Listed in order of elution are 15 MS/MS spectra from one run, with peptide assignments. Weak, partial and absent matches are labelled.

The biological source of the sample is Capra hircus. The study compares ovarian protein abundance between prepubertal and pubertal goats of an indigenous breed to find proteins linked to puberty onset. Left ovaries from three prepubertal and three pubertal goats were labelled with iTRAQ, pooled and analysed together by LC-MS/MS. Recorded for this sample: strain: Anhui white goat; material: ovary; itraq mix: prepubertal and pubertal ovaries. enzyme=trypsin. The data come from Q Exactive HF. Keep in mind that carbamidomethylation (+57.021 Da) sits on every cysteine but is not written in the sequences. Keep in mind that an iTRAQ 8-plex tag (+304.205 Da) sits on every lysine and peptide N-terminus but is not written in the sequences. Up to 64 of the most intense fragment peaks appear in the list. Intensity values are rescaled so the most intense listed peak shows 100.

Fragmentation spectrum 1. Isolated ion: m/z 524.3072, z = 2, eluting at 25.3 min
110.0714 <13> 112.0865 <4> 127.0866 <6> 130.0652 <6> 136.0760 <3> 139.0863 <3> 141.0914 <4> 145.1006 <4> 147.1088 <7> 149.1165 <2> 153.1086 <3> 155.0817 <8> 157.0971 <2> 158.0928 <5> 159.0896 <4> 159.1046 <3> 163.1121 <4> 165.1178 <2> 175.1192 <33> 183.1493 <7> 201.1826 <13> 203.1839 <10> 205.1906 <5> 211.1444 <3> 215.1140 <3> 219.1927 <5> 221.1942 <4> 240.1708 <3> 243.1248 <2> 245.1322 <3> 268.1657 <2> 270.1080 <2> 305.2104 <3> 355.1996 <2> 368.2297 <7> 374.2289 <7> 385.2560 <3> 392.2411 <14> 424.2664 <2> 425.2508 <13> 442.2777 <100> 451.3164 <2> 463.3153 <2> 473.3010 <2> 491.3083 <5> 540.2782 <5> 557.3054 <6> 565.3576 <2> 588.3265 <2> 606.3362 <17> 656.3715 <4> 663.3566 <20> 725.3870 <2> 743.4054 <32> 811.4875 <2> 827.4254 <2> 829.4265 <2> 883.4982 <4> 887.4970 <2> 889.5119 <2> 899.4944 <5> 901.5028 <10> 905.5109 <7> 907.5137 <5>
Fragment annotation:
* 442.28 = y4+
* 175.12 = y1+
* 663.36 = b4+
* 606.34 = b3+
* 392.24 = b1+
* 425.25 = y4-NH3+
* 155.08 = GP internal
* 183.15 = PI-CO internal
* 368.23 = y3-NH3+
* 557.31 = y5+
* 127.09 = GP-CO internal
* 158.09 = y1-NH3+
* 491.31 = b2+
* 540.28 = y5-NH3+
* 656.37 = y6+
* 112.09 = immonium R-NH3
* 211.14 = PI internal
* 305.21 = cleaved tag
* 385.26 = y3+
* 268.17 = GPI internal
* 473.30 = b2-H2O+
* 424.27 = y4-H2O+
* 588.33 = b3-H2O+
* 270.11 = DGP internal
* 463.32 = a2+
Top candidate: SVDGPIR
Probability: 0.99

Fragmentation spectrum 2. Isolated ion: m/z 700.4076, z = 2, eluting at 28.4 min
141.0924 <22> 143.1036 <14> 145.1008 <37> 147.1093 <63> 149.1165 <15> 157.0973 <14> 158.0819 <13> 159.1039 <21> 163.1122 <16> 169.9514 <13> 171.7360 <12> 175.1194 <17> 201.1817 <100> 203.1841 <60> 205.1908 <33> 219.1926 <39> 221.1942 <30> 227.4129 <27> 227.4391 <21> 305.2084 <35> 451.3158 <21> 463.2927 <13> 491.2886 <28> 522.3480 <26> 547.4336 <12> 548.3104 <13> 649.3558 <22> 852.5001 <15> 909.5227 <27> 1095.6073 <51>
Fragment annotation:
* 305.21 = cleaved tag
* 491.29 = b1+
* 909.52 = y6+
* 522.35 = y2+
* 649.36 = b3+
* 451.32 = y1+
* 852.50 = y5+
* 548.31 = b2+
* 463.29 = a1+
Top candidate: WGTTQAK
Probability: 0.95

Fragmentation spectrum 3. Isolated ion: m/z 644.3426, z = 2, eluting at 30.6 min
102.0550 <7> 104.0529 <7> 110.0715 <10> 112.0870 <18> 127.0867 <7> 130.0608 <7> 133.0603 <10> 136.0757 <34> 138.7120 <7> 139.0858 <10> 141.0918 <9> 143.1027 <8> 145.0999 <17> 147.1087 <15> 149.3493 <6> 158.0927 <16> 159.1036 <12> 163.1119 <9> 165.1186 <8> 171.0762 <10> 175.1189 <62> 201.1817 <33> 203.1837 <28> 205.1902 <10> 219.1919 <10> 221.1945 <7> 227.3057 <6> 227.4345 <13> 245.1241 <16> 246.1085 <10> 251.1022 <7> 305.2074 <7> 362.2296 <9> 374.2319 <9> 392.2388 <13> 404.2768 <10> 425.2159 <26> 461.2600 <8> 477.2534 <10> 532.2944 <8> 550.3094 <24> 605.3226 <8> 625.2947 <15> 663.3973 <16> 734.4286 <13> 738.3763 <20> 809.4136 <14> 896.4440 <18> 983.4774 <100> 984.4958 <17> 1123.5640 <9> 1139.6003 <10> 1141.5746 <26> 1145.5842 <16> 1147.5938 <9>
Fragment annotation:
* 175.12 = y1+
* 136.08 = immonium Y
* 425.22 = y3+
* 550.31 = b3+
* 738.38 = y6+
* 896.44 = y8+
* 112.09 = immonium R-NH3
* 663.40 = b4+
* 158.09 = y1-NH3+
* 245.12 = y2-NH3+
* 625.29 = y5+
* 809.41 = y7+
* 734.43 = b5+
* 392.24 = b1+
* 461.26 = b2-H2O+
* 532.29 = b3-H2O+
* 102.06 = immonium E
Top candidate: SSALAEYSR
Probability: 0.99

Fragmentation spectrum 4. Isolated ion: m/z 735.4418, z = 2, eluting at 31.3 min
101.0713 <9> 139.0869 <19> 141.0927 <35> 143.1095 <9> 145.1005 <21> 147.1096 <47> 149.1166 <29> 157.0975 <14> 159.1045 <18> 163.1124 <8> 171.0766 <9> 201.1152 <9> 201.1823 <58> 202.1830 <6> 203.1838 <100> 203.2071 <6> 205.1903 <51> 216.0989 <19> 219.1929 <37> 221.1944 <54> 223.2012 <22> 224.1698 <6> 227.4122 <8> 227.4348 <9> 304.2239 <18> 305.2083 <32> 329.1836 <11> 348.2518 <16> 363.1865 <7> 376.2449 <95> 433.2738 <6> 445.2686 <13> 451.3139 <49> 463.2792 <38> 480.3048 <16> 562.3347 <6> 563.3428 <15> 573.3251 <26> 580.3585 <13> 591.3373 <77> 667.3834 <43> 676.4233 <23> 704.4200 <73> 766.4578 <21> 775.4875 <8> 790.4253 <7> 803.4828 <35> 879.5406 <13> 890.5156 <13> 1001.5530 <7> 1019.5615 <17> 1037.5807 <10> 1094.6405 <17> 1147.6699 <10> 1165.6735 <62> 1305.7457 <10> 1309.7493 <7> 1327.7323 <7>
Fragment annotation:
* 376.24 = b1+
* 591.34 = b3+
* 704.42 = b4+
* 451.31 = y1+
* 667.38 = y3+
* 463.28 = b2+
* 803.48 = b5+
* 305.21 = cleaved tag
* 573.33 = b3-H2O+
* 676.42 = a4+
* 766.46 = y4+
* 1094.64 = y7+
* 1019.56 = b7+
* 348.25 = a1+
* 563.34 = a3+
* 445.27 = b2-H2O+
* 890.52 = b6+
* 879.54 = y5+
* 580.36 = y2+
* 101.07 = immonium Q
* 1001.55 = b7-H2O+
Top candidate: ASQLVSEK
Probability: 0.99

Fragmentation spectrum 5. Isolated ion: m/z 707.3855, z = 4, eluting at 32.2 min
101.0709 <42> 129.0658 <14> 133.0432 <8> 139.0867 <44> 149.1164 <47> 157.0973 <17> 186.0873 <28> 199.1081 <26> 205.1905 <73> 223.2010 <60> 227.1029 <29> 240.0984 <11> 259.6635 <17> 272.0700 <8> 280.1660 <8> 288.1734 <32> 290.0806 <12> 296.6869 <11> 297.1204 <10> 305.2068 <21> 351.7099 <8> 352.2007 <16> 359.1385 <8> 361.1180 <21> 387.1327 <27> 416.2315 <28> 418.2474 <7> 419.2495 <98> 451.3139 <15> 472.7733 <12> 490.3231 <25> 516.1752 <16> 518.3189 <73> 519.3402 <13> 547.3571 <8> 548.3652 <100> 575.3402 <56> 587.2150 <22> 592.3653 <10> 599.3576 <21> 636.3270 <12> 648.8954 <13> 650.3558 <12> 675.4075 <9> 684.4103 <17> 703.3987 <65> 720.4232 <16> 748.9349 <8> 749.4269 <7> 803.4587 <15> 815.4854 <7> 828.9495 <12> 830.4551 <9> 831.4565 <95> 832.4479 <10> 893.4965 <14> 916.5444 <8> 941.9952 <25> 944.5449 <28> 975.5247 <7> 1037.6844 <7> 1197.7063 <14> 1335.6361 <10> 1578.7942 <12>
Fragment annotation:
* 548.37 = y2+
* 419.25 = b1+
* 831.46 = b5+
* 518.32 = b2+
* 703.40 = b4+
* 575.34 = b3+
* 101.07 = immonium Q
* 227.10 = PE internal
* 186.09 = GQ internal
* 944.54 = b6+
* 387.13 = PEC internal
* 490.32 = a2+
* 942.00 = y11++
* 599.36 = y5++
* 157.10 = VG internal
* 684.41 = y7++
* 516.18 = PECE internal
* 803.46 = a5+
* 451.31 = y1+
* 1197.71 = y5+
* 648.90 = y6++
* 519.34 = y4++
* 650.36 = CGK internal
* 828.95 = y9++
* 675.41 = a4+
* 916.54 = a6+
* 133.04 = immonium C(cam)
* 748.93 = y8++
* 1037.68 = y4+
Top candidate: NVGQQLPECEAVCGKPK
Probability: 0.99

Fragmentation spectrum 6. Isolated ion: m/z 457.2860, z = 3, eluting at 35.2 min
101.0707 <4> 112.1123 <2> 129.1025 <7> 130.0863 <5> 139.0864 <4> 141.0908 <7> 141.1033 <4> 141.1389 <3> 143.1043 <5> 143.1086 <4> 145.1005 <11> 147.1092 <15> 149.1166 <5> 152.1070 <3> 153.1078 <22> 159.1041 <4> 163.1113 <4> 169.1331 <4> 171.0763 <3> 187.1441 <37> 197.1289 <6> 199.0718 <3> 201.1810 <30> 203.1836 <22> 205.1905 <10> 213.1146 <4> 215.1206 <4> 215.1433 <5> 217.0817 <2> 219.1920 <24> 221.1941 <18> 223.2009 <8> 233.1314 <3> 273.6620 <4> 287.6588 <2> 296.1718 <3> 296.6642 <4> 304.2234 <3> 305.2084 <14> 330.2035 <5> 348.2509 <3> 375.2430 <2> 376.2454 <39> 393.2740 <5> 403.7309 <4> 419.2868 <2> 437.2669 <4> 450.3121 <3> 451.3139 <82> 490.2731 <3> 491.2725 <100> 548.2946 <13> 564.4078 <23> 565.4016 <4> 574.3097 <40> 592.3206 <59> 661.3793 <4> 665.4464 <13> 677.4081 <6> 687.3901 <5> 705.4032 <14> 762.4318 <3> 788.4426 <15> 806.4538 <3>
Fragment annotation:
* 491.27 = b2+
* 451.31 = y1+
* 592.32 = b3+
* 574.31 = b3-H2O+
* 376.25 = b1+
* 788.44 = b5-H2O+
* 705.40 = b4+
* 305.21 = cleaved tag
* 665.45 = y3+
* 677.41 = a4+
* 687.39 = b4-H2O+
* 199.07 = DT-H2O internal
* 348.25 = a1+
* 806.45 = b5+
* 217.08 = DT internal
Top candidate: ADTLTLK
Probability: 0.98

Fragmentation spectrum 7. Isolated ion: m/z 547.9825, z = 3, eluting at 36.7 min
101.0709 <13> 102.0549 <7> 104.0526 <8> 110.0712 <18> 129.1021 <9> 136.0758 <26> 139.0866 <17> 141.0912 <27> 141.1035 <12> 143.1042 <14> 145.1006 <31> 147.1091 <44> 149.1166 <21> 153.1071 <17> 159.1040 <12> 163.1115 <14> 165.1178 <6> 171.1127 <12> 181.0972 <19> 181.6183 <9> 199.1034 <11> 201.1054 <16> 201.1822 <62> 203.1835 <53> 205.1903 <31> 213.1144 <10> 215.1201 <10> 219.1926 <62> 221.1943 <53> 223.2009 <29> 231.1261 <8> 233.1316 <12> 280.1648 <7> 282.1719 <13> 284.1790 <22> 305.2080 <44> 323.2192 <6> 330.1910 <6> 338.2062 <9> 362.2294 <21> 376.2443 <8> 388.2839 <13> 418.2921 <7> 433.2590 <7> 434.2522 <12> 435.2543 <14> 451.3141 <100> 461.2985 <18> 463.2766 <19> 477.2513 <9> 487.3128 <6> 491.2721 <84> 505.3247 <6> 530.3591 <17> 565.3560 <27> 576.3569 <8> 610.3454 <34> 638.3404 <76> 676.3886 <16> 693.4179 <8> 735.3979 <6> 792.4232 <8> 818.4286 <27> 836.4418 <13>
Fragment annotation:
* 451.31 = y1+
* 491.27 = b2+
* 638.34 = b3+
* 305.21 = cleaved tag
* 610.35 = a3+
* 818.43 = b5-H2O+
* 565.36 = y2+
* 362.23 = b1+
* 463.28 = a2+
* 676.39 = y3-NH3+
* 101.07 = immonium Q
* 836.44 = b5+
* 693.42 = y3+
* 102.05 = immonium E
* 735.40 = b4+
Top candidate: GEFPTLQNK
Probability: 0.99

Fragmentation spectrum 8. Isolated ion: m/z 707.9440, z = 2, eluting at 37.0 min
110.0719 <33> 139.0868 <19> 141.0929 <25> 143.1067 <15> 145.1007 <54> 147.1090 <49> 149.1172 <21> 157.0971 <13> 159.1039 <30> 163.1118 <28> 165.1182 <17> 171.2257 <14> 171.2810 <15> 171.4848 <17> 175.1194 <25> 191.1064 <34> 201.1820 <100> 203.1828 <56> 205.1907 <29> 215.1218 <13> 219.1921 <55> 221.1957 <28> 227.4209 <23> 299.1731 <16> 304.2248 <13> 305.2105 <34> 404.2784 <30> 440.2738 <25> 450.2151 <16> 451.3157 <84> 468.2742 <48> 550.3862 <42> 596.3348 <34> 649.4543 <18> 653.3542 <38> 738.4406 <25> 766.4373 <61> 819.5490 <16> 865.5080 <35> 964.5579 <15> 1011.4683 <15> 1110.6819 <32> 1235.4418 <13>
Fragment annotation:
* 451.32 = y1+
* 766.44 = b4+
* 468.27 = b1+
* 550.39 = y2+
* 653.35 = b3+
* 865.51 = b5+
* 596.33 = b2+
* 305.21 = cleaved tag
* 738.44 = a4+
* 440.27 = a1+
* 649.45 = y3+
* 299.17 = QGL internal
* 819.55 = y5+
Top candidate: YQGLVVK
Probability: 0.99

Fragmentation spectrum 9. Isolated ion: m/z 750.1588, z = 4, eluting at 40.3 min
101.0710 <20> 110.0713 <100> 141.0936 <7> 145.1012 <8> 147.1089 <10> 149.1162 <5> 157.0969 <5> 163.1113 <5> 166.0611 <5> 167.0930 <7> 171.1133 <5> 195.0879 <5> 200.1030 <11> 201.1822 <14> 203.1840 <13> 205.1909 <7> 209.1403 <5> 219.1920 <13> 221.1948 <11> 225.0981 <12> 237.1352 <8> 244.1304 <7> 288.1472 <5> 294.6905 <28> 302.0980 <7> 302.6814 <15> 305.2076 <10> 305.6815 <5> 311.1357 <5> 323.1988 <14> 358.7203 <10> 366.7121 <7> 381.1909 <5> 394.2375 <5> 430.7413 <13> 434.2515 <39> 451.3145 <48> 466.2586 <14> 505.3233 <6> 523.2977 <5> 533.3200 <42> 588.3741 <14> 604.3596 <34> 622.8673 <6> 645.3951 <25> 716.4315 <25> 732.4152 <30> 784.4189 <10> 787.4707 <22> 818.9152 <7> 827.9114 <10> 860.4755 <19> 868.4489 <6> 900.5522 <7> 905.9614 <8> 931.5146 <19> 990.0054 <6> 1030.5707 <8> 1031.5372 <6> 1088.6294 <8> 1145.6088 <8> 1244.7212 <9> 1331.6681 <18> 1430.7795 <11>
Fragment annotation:
* 110.07 = immonium H
* 451.31 = y1+
* 533.32 = b2+
* 434.25 = b1+
* 604.36 = b3+
* 732.42 = b4+
* 294.69 = y2++
* 645.40 = y3+
* 716.43 = y4+
* 787.47 = y5+
* 101.07 = immonium Q
* 931.51 = b6+
* 860.48 = b5+
* 1331.67 = b10+
* 588.37 = y2+
* 323.20 = y3++
* 225.10 = HS internal
* 200.10 = AQ internal
* 827.91 = b13++
* 358.72 = y4++
* 1244.72 = y10+
* 905.96 = b15++
* 1145.61 = b8+
* 1030.57 = b7+
* 237.14 = VH internal
* 1088.63 = y8+
* 818.92 = b13-H2O++
* 167.09 = GH-CO internal
* 900.55 = y6+
* 302.10 = DAD internal
* 622.87 = y10++
* 990.01 = b17-H2O++
* 868.45 = b14-H2O++
* 505.32 = a2+
* 157.10 = VG internal
* 209.14 = VH-CO internal
* 394.24 = y5++
* 523.30 = y13+++
* 171.11 = VA internal
* 195.09 = GH internal
Top candidate: EVAQQAVDADVHSVGVSTLAAGHK
Probability: 0.99

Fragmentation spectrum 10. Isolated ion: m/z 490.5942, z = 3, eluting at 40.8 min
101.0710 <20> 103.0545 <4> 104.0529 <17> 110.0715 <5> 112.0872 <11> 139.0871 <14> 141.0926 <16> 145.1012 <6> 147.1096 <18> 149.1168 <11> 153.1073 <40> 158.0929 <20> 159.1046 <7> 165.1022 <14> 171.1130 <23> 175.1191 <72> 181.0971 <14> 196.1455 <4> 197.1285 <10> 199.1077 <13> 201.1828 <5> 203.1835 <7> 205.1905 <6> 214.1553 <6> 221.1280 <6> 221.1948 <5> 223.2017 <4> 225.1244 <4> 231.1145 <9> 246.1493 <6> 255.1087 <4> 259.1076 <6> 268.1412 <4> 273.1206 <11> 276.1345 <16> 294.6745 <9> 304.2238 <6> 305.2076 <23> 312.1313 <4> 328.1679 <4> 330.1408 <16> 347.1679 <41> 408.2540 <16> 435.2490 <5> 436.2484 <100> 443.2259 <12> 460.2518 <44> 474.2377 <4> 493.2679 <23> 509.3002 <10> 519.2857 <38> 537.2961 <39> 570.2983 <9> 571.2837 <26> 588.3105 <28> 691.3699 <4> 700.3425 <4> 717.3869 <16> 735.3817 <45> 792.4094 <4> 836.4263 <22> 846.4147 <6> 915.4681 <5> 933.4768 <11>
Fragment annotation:
* 175.12 = y1+
* 735.38 = y6+
* 460.25 = y4+
* 347.17 = y3+
* 537.30 = b2+
* 519.29 = b2-H2O+
* 588.31 = y5+
* 571.28 = y5-NH3+
* 171.11 = LG internal
* 836.43 = y7+
* 158.09 = y1-NH3+
* 101.07 = immonium Q
* 104.05 = immonium M
* 408.25 = a1+
* 276.13 = FQ internal
* 330.14 = y3-NH3+
* 717.39 = b4-H2O+
* 181.10 = TP-H2O internal
* 199.11 = TP internal
* 443.23 = y4-NH3+
* 933.48 = y8+
* 273.12 = y2-NH3+
* 112.09 = immonium R-NH3
* 570.30 = y5-H2O+
* 915.47 = y8-H2O+
* 474.24 = PTFQ internal
Top candidate: MTPTFQLGDR
Probability: 0.99

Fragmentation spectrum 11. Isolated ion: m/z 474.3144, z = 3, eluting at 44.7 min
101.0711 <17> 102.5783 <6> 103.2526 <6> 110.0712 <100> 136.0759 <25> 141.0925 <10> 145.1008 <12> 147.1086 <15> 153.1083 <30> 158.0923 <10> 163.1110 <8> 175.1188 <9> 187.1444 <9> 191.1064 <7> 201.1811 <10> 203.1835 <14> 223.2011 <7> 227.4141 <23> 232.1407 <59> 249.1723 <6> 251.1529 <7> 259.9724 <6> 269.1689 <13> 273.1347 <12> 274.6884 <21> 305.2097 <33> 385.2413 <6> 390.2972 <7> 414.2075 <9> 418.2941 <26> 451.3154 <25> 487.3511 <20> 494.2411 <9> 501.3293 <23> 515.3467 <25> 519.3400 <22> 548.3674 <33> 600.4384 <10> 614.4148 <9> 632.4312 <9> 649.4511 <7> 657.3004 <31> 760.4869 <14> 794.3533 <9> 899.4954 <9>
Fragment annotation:
* 548.37 = y2+
* 305.21 = cleaved tag
* 418.29 = b1+
* 451.32 = y1+
* 501.33 = b2-H2O+
* 519.34 = b2+
* 274.69 = y2++
* 101.07 = immonium Q
* 760.49 = b4+
* 632.43 = b3+
* 614.41 = b3-H2O+
* 390.30 = a1+
Top candidate: ITIQIPK
Probability: 0.70
Competing matches: LTIQLPK - 0.30

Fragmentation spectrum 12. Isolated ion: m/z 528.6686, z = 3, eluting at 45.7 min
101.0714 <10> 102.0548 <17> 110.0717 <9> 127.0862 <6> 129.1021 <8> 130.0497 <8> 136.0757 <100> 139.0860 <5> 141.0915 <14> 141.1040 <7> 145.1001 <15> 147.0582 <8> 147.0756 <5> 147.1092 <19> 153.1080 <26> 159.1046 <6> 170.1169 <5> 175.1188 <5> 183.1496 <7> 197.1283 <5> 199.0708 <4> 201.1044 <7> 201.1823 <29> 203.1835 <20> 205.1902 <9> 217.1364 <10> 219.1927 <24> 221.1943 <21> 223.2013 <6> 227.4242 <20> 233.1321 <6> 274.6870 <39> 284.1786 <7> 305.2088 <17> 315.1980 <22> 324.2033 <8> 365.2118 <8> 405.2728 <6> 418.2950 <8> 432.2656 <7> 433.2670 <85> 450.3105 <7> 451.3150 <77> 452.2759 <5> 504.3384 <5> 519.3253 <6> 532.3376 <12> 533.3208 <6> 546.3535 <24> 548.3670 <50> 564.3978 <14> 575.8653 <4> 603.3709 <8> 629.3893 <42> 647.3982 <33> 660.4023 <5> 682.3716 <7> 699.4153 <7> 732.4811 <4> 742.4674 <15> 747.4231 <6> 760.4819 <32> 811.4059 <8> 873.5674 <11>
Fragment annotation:
* 136.08 = immonium Y
* 433.27 = b1+
* 451.32 = y1+
* 548.37 = y2+
* 629.39 = b3-H2O+
* 274.69 = y2++
* 647.40 = b3+
* 760.48 = b4+
* 546.35 = b2+
* 305.21 = cleaved tag
* 742.47 = b4-H2O+
* 873.57 = b5+
* 101.07 = immonium Q
* 405.27 = a1+
Top candidate: QLTLLYPK
Probability: 0.99

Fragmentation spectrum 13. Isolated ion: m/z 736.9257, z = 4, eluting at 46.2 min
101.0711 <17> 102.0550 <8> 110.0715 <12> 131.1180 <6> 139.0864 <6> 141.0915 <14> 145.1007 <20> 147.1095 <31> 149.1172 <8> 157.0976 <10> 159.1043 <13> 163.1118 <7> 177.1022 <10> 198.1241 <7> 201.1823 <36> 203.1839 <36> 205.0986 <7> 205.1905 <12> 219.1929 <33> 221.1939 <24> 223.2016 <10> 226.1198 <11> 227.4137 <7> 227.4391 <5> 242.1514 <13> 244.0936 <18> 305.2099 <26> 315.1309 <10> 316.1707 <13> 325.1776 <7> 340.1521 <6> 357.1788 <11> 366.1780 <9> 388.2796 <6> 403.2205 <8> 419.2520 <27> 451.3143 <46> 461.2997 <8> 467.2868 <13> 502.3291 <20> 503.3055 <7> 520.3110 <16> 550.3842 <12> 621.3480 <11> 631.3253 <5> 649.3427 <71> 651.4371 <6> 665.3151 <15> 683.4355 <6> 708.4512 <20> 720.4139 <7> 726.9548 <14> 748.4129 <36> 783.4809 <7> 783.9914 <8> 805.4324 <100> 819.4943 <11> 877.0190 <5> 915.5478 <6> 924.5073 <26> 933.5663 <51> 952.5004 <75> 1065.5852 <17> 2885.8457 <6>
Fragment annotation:
* 805.43 = b5+
* 952.50 = b6+
* 649.34 = b3+
* 933.57 = y6+
* 451.31 = y1+
* 748.41 = b4+
* 419.25 = b1+
* 924.51 = a6+
* 305.21 = cleaved tag
* 708.45 = y4+
* 244.09 = QD internal
* 1065.59 = b7+
* 101.07 = immonium Q
* 726.95 = y8++
* 467.29 = y6++
* 242.15 = LQ internal
* 550.38 = y2+
* 819.49 = y5-NH3+
* 226.12 = PQ internal
* 621.35 = a3+
* 177.10 = GF-CO internal
* 157.10 = VG internal
* 315.13 = QDA internal
* 102.06 = immonium E
* 720.41 = a4+
* 205.10 = GF internal
* 783.48 = y9++
* 198.12 = PQ-CO internal
* 651.44 = y3+
* 683.44 = y7++
* 915.55 = y6-H2O+
* 631.33 = b3-H2O+
Top candidate: NTEVGFLQDALSKPQGTVK
Probability: 0.99

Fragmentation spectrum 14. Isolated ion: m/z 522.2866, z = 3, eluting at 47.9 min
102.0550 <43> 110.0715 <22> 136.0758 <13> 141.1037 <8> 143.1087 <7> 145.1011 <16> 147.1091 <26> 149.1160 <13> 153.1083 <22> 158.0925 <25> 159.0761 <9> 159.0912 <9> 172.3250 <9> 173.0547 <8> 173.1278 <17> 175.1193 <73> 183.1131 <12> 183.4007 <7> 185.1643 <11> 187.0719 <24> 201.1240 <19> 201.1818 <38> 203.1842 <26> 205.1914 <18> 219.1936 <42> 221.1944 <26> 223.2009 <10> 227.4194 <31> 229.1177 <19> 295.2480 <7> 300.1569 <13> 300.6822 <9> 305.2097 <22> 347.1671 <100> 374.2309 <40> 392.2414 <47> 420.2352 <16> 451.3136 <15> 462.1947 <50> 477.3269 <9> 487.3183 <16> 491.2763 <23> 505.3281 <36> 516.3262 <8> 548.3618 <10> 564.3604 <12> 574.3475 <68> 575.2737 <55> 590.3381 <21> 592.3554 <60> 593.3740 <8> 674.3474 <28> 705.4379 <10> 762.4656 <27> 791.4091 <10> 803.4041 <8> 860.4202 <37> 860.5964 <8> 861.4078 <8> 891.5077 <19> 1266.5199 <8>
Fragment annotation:
* 347.17 = y3+
* 175.12 = y1+
* 574.35 = b3-H2O+
* 592.36 = b3+
* 575.27 = y5+
* 462.19 = y4+
* 392.24 = b1+
* 102.06 = immonium E
* 860.42 = y8+
* 505.33 = b2+
* 674.35 = y6+
* 762.47 = b5+
* 158.09 = y1-NH3+
* 187.07 = GE internal
* 305.21 = cleaved tag
* 891.51 = b6+
* 229.12 = EV internal
* 201.12 = LS internal
* 173.13 = LS-CO internal
* 487.32 = b2-H2O+
* 300.16 = LGE internal
* 564.36 = a3+
* 183.11 = LS-H2O internal
* 705.44 = b4+
* 477.33 = a2+
* 159.08 = GE-CO internal
* 173.05 = DG internal
Top candidate: SLSLGEVLDGDR
Probability: 0.99

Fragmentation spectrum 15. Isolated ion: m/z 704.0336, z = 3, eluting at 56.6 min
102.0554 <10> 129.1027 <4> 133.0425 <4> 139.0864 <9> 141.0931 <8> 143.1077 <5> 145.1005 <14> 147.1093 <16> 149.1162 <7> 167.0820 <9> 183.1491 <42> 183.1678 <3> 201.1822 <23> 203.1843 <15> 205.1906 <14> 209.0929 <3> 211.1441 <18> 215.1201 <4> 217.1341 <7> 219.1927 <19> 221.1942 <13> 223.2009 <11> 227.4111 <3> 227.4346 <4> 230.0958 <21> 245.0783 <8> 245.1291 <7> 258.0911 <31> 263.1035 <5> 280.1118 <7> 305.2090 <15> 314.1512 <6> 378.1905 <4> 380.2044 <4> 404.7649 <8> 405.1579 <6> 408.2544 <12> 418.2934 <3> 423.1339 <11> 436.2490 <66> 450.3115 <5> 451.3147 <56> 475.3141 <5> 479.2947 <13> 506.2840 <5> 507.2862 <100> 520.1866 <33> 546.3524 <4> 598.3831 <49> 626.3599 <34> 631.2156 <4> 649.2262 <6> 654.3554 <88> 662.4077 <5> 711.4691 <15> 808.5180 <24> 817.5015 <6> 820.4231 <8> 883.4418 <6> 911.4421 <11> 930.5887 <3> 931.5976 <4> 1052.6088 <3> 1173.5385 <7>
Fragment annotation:
* 507.29 = b2+
* 654.36 = b3+
* 436.25 = b1+
* 451.31 = y1+
* 598.38 = y2+
* 183.15 = PL-CO internal
* 626.36 = a3+
* 520.19 = PCFD internal
* 258.09 = PC internal
* 808.52 = y4+
* 230.10 = PC-CO internal
* 211.14 = PL internal
* 305.21 = cleaved tag
* 711.47 = y3+
* 479.29 = a2+
* 408.25 = a1+
* 911.44 = b5+
* 423.13 = CFD internal
* 102.06 = immonium E
* 404.76 = y4++
* 217.13 = FP-CO internal
* 1173.54 = b7+
* 245.13 = FP internal
* 883.44 = a5+
* 649.23 = PCFDE internal
* 405.16 = FPC internal
* 263.10 = FD internal
* 133.04 = immonium C(cam)
Top candidate: MAFPCFDEPLFK
Probability: 0.99